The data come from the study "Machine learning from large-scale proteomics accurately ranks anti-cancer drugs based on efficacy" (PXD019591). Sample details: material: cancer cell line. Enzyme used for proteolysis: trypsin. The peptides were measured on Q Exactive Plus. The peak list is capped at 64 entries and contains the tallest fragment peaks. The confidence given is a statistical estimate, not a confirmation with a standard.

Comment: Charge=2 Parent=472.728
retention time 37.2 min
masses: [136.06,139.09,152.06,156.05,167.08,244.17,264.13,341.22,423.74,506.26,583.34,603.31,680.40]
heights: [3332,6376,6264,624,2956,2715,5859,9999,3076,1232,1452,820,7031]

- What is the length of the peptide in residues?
  Its length is 8 residues.

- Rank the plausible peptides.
  1. S(+79.97)PPLEPPK 0.99

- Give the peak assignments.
  167.08 is b(2)-98, 244.17 is y(2), 264.13 is b(3)-98, 341.22 is y(3), 423.74 is prec-98^2, 506.26 is b(5)-98, 583.34 is y(5), 603.31 is b(6)-98, 680.40 is y(6)